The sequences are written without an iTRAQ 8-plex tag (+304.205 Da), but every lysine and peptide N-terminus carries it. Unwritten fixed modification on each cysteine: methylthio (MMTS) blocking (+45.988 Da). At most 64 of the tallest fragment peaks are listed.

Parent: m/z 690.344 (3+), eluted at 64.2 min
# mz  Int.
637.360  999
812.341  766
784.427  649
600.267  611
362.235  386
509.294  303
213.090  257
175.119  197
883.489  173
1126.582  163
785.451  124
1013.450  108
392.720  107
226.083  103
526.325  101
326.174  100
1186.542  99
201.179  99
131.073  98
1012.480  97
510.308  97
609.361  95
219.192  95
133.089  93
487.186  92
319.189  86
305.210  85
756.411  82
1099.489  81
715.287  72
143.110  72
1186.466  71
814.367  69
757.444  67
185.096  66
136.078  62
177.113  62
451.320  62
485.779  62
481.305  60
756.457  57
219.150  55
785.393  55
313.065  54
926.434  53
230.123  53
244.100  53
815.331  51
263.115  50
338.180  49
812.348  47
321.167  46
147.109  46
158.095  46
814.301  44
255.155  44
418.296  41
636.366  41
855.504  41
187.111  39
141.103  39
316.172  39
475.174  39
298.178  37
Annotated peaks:
* 136.078 = immonium Y
* 158.095 = y1-NH3
* 175.119 = y1
* 298.178 = internal SLP
* 305.210 = whole tag
* 313.065 = internal CY
* 338.180 = y2
* 362.235 = b1
* 481.305 = a2
* 487.186 = y3
* 509.294 = b2
* 600.267 = y4
* 609.361 = a3
* 637.360 = b3
* 715.287 = y5
* 784.427 = b4
* 812.341 = y6
* 855.504 = a5
* 883.489 = b5
* 1099.489 = y9
* 1126.582 = b8-H2O
* 1186.542 = y10
Match: GFQFVSSSLPDICYR
Chance of being right: 99%
Modifications: only the fixed ones; Chemical formula: C86[13C]7H141N22[15N]O26S2; Calculated monoisotopic mass: 2068.0065 Da; Explained intensity: 63%; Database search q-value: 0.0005; Protein: CCHC-type zinc finger nucleic acid binding protein (CNBP, P62633); Position in protein: 42-56; Organism: Homo sapiens; Order not shown by the fragments: S7-L9

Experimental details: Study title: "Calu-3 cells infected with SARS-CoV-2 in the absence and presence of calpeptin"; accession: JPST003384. The sample was taken from Homo sapiens. Sample details: strain: Calu-3; material: cells. Peptides were generated by digestion with trypsin. Instrument | TripleTOF 5600.